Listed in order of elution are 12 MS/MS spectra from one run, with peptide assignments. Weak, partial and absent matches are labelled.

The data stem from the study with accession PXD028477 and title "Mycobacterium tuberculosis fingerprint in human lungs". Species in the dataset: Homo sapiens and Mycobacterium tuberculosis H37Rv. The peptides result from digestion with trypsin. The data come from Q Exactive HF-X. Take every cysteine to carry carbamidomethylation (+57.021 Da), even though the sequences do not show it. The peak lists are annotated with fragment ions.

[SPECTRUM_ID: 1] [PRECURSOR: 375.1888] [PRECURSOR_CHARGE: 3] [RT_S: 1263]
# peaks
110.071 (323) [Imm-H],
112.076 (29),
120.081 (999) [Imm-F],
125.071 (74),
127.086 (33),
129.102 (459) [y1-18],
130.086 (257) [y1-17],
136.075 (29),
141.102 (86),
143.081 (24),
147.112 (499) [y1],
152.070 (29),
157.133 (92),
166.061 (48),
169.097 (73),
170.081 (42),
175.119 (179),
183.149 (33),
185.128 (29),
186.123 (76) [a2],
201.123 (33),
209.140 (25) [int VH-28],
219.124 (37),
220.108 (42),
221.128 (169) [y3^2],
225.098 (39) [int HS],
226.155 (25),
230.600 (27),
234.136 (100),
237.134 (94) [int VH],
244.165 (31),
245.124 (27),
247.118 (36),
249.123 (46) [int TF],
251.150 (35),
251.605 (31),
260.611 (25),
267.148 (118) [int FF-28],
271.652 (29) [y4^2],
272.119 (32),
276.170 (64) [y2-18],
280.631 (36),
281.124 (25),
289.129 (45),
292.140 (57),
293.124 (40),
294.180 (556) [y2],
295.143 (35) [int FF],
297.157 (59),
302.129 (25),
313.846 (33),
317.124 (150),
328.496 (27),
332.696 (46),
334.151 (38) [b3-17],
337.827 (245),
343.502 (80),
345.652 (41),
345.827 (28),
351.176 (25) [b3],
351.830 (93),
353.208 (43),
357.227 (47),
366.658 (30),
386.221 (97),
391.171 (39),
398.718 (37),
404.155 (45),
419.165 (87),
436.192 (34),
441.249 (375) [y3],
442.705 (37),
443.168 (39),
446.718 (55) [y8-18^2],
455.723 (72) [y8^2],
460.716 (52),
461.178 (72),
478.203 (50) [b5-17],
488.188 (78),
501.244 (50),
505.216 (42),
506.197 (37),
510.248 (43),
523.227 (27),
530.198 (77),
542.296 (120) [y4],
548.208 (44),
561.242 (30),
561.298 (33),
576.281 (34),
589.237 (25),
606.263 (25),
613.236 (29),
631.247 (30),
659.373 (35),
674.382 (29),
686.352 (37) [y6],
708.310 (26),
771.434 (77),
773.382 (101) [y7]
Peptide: NVHSGSTFFK
Match confidence: high
Next best: none

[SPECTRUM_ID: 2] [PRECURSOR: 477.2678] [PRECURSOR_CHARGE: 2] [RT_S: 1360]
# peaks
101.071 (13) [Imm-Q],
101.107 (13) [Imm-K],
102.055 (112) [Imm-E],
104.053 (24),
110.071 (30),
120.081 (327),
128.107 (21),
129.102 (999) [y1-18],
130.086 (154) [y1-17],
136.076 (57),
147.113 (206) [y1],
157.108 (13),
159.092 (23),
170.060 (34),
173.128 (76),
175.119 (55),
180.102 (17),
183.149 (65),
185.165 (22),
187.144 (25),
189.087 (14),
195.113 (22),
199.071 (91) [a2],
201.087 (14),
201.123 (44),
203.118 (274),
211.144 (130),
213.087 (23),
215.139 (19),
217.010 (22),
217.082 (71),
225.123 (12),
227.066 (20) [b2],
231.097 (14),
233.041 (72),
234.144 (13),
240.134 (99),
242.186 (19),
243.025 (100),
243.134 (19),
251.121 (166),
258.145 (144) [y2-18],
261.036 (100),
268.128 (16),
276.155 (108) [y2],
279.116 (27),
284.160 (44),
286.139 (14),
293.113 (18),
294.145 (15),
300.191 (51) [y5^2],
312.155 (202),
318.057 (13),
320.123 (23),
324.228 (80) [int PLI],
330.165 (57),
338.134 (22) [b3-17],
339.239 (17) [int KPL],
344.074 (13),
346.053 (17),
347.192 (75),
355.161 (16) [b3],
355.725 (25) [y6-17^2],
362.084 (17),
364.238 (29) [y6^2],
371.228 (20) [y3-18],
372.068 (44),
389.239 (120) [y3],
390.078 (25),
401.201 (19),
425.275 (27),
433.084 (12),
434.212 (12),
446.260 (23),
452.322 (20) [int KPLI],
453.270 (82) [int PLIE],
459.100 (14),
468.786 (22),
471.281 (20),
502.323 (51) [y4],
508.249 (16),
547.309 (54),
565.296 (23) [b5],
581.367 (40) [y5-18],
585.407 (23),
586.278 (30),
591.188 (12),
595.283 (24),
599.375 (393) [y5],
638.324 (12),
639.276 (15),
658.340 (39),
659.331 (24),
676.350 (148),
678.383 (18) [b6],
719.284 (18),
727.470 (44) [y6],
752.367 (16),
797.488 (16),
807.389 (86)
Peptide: (-17.03)-QDKPLIEK
Match confidence: high
Next best: none

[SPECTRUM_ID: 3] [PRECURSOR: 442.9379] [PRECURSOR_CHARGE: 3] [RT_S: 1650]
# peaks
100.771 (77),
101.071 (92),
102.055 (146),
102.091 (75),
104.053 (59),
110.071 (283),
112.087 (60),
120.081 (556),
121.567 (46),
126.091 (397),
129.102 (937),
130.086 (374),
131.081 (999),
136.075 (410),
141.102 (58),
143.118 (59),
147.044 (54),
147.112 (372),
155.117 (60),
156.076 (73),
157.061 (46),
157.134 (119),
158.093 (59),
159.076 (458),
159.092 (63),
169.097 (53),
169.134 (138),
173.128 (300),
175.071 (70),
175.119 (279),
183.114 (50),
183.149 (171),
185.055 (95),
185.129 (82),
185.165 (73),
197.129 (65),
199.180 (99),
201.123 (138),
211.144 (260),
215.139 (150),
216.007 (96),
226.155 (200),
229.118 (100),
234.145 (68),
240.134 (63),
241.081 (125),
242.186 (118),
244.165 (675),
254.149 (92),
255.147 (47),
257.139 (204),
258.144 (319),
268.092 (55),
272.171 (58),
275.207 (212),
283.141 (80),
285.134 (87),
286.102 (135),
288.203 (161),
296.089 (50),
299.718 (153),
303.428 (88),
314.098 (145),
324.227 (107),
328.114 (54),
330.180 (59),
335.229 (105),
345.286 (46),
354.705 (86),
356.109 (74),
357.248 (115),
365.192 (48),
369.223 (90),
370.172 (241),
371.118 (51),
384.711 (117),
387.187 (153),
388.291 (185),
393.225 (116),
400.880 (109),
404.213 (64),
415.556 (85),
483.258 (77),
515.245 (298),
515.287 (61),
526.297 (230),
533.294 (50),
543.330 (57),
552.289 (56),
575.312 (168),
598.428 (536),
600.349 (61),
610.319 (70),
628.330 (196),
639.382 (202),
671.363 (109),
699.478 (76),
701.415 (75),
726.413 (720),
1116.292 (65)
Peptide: none found

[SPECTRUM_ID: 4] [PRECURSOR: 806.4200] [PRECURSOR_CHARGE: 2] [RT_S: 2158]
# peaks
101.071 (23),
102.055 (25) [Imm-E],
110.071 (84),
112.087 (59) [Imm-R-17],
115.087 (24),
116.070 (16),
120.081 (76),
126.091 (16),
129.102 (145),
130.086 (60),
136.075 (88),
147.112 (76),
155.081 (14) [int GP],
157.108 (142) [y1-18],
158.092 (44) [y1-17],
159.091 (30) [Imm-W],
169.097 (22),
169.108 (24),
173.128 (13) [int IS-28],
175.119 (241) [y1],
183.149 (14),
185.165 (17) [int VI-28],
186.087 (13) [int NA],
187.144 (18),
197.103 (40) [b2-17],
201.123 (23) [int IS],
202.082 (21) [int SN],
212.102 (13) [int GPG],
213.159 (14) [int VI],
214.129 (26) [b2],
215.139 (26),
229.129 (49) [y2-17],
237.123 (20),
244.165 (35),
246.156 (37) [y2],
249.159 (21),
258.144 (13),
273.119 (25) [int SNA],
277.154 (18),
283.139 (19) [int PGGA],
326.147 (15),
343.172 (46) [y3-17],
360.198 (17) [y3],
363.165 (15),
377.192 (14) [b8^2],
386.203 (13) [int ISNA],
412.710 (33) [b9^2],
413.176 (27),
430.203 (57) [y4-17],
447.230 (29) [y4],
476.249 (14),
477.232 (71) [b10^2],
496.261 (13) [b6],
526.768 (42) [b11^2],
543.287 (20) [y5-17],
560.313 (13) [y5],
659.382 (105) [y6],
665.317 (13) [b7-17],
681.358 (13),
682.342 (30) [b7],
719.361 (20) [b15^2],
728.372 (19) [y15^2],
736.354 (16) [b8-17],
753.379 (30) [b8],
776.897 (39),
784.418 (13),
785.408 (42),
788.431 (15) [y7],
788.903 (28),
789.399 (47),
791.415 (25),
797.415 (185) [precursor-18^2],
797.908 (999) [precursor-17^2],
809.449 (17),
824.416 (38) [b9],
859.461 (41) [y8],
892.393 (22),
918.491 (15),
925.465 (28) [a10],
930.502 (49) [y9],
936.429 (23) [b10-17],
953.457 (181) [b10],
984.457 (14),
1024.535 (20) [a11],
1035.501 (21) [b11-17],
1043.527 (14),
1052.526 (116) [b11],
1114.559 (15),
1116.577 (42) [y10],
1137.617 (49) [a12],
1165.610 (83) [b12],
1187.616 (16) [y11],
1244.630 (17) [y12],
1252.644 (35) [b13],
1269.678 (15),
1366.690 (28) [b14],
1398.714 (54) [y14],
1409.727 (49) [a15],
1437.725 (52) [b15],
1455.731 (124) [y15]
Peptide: RGPGGAWAAEVISNAR
Match confidence: high
Next best: none

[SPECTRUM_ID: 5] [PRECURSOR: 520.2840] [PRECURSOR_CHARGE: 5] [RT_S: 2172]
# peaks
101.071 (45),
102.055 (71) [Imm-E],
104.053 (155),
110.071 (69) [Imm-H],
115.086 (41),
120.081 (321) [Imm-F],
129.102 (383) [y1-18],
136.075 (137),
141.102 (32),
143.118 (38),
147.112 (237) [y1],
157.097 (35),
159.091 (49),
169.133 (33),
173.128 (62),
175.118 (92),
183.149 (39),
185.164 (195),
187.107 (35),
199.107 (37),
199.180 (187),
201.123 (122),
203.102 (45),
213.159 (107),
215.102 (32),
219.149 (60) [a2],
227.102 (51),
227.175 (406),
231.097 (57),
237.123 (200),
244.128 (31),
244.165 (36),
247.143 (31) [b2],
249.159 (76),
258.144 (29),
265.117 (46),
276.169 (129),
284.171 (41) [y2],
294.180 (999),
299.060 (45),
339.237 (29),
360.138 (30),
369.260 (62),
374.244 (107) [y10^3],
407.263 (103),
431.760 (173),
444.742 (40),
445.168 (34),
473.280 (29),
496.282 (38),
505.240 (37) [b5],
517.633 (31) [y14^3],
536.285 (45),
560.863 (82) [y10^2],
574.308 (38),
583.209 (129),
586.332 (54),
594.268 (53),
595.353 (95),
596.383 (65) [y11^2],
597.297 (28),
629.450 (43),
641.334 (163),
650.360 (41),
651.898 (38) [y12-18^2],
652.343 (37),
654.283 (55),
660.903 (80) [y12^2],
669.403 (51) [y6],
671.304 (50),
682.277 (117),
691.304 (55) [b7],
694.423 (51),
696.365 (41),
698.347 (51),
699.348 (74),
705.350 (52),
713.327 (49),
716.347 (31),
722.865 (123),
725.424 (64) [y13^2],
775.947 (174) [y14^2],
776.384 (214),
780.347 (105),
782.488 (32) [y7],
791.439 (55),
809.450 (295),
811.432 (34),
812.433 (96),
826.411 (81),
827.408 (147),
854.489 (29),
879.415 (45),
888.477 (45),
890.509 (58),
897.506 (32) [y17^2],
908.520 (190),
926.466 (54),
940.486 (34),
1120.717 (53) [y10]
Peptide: VFSNGADLSGVTEEAPLKLSKAVHK
Match confidence: high
Next best: none
Looks chimeric with: HGTDDGVVWM(+15.99)NWK/3 at m/z 520.90, with 583.21 b6; 594.27 y4; 682.28 b7; 780.35 y5; 879.42 y6

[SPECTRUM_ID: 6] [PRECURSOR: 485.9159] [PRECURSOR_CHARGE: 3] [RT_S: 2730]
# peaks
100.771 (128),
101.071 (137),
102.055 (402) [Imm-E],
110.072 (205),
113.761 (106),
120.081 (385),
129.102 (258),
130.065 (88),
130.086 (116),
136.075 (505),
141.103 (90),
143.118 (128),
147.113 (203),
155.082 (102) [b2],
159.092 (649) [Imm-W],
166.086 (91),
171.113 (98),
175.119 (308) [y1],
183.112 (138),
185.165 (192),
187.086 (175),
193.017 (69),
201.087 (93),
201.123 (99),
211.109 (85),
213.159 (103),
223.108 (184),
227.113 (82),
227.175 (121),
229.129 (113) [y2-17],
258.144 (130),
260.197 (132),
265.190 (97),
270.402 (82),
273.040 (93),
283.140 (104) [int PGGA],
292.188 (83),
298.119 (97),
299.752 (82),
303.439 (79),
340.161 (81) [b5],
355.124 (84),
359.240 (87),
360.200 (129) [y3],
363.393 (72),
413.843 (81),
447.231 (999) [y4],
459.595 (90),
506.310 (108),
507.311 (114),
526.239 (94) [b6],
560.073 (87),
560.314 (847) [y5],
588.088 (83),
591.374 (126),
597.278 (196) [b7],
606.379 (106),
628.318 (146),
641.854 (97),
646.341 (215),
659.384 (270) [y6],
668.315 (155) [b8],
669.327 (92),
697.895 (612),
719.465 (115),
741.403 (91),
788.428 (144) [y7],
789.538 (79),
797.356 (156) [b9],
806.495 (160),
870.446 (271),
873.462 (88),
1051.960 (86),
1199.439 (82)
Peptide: GPGGAWAAEVISNAR
Match confidence: high
Next best: none

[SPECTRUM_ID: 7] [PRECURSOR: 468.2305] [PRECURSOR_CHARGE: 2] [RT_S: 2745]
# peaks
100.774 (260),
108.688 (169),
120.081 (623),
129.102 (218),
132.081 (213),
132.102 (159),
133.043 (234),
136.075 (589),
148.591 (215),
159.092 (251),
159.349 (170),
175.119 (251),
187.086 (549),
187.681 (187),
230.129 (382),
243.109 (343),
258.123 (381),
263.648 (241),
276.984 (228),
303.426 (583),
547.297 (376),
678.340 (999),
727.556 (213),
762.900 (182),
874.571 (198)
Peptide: no reliable match

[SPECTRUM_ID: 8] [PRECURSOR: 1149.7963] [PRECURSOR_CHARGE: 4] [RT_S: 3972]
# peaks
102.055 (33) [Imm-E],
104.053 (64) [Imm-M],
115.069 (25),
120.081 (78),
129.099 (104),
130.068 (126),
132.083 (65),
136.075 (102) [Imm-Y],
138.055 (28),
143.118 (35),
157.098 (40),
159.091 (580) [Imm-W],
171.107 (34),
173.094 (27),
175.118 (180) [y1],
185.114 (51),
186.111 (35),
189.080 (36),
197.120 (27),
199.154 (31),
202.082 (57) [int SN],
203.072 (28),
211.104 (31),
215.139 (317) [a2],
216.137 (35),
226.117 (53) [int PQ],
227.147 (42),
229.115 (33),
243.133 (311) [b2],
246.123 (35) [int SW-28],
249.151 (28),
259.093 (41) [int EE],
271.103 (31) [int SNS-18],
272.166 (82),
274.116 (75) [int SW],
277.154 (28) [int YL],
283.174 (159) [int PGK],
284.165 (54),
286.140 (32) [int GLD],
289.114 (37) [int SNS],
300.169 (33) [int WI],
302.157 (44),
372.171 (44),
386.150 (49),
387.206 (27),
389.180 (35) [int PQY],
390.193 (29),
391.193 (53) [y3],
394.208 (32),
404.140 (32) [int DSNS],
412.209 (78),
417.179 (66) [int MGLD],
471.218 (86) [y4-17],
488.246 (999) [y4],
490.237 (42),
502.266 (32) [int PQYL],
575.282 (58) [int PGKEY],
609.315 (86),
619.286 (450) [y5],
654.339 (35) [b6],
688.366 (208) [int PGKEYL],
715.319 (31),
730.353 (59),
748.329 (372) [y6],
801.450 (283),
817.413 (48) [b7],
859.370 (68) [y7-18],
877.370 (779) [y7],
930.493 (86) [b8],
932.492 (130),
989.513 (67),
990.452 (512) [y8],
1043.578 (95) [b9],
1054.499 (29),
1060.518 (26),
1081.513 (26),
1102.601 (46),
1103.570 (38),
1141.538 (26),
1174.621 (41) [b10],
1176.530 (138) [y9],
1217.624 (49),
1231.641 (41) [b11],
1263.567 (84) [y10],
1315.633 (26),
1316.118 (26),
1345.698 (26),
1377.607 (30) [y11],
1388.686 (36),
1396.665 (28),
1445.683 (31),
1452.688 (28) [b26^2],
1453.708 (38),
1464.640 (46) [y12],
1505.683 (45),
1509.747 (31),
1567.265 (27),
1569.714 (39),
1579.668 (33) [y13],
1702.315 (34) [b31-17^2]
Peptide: LEPGKEYLIMGLDGATYDLEGHPQYLLDSNSWIEEMPSER
Match confidence: high
Next best: none

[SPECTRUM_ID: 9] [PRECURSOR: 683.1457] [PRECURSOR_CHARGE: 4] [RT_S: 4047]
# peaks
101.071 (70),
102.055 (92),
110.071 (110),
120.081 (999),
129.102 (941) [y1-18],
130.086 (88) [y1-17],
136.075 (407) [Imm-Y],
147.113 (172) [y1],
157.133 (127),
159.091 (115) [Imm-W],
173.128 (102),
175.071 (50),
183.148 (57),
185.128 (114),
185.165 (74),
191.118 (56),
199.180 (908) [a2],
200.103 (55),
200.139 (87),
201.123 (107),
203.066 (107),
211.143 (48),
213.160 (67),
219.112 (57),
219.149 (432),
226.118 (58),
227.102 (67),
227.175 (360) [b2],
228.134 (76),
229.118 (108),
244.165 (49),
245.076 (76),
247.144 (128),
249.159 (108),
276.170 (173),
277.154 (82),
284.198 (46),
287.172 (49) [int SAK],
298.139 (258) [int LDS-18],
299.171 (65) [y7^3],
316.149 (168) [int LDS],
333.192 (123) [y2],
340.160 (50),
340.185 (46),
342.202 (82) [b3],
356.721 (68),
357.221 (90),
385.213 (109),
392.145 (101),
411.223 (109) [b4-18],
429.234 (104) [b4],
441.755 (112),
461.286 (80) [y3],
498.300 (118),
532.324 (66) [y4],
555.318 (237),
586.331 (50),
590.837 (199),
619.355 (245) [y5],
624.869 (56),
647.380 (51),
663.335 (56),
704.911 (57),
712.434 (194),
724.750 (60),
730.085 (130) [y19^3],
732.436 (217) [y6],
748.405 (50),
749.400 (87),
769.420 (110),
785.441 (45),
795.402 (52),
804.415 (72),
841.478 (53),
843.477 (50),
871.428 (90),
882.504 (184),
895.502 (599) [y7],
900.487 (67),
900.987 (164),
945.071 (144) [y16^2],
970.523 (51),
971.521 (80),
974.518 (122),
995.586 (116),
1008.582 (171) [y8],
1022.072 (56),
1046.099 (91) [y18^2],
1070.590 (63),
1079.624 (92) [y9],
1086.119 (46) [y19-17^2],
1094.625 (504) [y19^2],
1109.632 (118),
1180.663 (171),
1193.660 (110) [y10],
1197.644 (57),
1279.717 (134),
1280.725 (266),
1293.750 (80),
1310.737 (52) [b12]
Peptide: LLDSLPSDTRLVLLNAIYLSAKWK
Match confidence: high
Next best: none
Looks chimeric with: VFDEFKPLVEEPQNLIK/3 at m/z 682.37, with 247.14 b2; 712.43 y6; 841.48 y7; 970.52 y8; 1279.72 y11

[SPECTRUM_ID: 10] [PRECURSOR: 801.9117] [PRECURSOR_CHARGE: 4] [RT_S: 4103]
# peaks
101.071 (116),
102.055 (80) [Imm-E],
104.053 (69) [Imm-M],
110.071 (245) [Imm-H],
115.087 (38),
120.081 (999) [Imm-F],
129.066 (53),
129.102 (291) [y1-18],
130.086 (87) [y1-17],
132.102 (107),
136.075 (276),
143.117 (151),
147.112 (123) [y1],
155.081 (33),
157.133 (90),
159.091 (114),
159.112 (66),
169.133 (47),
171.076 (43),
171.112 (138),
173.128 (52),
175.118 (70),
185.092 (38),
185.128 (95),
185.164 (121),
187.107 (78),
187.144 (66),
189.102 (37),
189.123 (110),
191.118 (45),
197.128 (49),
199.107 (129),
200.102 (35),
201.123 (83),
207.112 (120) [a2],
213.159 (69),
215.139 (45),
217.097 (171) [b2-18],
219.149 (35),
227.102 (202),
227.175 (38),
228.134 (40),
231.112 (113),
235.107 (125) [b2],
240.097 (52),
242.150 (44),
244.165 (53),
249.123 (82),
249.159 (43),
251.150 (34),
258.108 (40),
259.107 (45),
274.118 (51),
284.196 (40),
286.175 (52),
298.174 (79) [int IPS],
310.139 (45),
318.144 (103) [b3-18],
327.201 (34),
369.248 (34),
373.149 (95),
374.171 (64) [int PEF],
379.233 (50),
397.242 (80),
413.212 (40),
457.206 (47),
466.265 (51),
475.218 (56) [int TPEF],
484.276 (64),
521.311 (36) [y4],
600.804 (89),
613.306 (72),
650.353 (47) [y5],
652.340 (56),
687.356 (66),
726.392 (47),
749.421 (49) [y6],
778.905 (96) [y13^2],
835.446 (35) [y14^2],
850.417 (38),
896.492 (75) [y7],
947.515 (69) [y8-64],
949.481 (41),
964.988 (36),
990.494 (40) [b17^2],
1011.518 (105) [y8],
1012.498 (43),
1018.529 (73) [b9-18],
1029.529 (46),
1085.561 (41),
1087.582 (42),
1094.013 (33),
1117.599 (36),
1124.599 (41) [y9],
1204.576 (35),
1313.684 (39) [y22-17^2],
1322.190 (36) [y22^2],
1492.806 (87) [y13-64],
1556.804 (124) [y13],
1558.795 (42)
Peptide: FSTPEFTILNTFHIPSFTIDFVEM(+15.99)KVK
Match confidence: fairly high
Next best: none

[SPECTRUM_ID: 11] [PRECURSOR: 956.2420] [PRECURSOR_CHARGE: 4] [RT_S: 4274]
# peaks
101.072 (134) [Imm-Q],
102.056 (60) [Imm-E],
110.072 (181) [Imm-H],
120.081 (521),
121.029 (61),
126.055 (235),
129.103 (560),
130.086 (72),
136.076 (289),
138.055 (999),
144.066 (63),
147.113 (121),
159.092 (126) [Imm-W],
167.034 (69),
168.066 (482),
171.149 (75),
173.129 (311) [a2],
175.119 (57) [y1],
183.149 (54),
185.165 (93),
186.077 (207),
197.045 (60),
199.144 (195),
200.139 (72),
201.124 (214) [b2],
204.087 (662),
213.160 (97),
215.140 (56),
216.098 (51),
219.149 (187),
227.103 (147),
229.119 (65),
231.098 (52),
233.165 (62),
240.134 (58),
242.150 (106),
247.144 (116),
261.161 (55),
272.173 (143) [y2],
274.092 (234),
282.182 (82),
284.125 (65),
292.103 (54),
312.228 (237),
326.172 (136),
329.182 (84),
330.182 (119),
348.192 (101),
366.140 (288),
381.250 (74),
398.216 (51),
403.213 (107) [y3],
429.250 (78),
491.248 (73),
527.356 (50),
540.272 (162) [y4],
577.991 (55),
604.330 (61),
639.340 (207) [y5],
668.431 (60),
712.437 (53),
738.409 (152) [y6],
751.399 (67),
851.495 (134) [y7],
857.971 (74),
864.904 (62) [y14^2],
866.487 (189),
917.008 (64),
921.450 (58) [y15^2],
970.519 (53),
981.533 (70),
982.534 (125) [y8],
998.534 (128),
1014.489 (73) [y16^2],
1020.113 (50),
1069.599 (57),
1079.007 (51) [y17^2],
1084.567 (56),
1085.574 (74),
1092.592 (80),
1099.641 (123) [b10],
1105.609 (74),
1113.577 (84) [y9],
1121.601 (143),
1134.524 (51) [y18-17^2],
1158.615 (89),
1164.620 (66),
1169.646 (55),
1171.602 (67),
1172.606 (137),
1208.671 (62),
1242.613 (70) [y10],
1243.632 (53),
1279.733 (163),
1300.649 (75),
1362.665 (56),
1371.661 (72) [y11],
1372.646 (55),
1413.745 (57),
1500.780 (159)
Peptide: SLAKVEKELTPEVLQEWLDELEEMMLVVHMPR
Match confidence: high
Next best: none
Looks chimeric with: VVLVSLQSGYLFIQTDK/2 at m/z 955.54, with 147.11 y1; 199.14 b2; 312.23 b3; 491.25 y4; 604.33 y5; 751.40 y6; 1084.57 y9; 1171.60 y10

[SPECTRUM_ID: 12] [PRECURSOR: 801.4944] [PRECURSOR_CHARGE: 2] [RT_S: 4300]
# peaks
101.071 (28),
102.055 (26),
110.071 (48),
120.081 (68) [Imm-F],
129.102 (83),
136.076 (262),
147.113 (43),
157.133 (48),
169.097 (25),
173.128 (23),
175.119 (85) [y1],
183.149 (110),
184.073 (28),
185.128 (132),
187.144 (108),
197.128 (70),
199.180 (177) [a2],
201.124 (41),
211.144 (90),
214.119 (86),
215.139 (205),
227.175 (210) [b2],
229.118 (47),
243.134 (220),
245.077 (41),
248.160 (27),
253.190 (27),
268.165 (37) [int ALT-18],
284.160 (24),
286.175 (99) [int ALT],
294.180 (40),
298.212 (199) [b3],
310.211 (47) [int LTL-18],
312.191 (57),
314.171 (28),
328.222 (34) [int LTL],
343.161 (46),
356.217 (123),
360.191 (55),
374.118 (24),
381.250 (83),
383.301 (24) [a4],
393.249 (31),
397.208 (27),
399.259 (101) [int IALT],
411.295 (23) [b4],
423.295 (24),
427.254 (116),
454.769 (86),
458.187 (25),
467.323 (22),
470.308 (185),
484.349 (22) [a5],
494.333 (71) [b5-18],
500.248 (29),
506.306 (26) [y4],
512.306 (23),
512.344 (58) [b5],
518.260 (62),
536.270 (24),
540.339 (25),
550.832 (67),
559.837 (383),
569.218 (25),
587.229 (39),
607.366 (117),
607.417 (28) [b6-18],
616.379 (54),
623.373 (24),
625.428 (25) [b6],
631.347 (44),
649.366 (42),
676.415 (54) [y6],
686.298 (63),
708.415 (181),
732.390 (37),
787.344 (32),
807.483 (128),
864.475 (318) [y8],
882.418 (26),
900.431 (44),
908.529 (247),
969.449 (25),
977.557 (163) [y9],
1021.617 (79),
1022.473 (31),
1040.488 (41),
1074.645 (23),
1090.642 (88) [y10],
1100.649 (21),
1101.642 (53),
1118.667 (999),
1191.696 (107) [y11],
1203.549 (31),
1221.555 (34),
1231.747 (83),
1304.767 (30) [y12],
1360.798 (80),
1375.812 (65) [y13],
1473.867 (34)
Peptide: LIALTLLGMGLALFR
Match confidence: high
Next best: none
Looks chimeric with: GGVEDEVTLSAYITIALLEIPLTVTHPVVR/4 at m/z 802.20, with 214.12 b3; 343.16 b4; 458.19 b5; 470.31 y4; 587.23 b6; 607.37 y5; 686.30 b7; 708.42 y6; 787.34 b8; 807.48 y7; 900.43 b9; 908.53 y8; 1021.62 y9; 1118.67 y10; 1221.56 b12; 1231.75 y11; 1360.80 y12; 1473.87 y13